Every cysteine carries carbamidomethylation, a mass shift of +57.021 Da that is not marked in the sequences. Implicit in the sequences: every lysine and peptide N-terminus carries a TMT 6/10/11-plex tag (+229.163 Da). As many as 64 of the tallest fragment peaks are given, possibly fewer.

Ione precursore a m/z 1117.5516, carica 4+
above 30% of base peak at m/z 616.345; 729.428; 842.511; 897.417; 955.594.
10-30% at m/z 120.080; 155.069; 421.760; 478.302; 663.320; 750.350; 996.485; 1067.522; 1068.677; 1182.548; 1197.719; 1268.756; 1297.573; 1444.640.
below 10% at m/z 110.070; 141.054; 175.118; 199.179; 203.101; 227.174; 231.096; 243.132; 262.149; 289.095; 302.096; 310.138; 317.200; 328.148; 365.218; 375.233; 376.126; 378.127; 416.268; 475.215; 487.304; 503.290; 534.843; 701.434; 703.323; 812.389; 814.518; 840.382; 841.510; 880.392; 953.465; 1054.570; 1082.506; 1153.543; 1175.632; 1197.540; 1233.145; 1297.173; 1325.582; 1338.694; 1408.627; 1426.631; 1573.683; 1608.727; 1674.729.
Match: SVAELLIIEAPTEFVEHLEDQTVTEFDDAVFSCQLSR
Certainty: 99%
Chemical formula: C195[13C]4H309N46[15N]O67S; Intensity explained: 85%; Bonds covered: 28 of 36; Precursor neutral mass: 4466.177 Da; Order not fixed by the main ion series: P11-H17, L18-E19, T22-V23
Peak annotations: imm(H) (110.070), imm(F) (120.080), y1 (175.118), int(LL-CO) (199.179), int(TE-CO) (203.101), int(LL) (227.174), int(TE) (231.096), int(EL) (243.132), y2 (262.149), int(CQ) (289.095), int(DDA) (302.096), int(PTE-H2O) (310.138), b1 (317.200), int(PTE) (328.148), y3 (375.233), int(SCQ) (376.126), int(FDD) (378.127), b2 (416.268), int(PTEF) (475.215), b3 (487.304), y4 (503.290), b4 (616.345), y5 (663.320), a5 (701.434), int(PTEFVE) (703.323), b5 (729.428), y6 (750.350), a6 (814.518), b6 (842.511), y7-NH3 (880.392), y7 (897.417), b7 (955.594), y8 (996.485), b17(2+) (1054.570), y9 (1067.522), b8 (1068.677), b19(2+) (1175.632), y10 (1182.548), b9 (1197.719), b20(2+) (1233.145), b10 (1268.756), b21(2+) (1297.173), y11 (1297.573), b22-H2O(2+) (1338.694), y12-H2O (1426.631), y12 (1444.640), y13 (1573.683), y14 (1674.729)

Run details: Cleaved with trypsin. Fragmentation | HCD.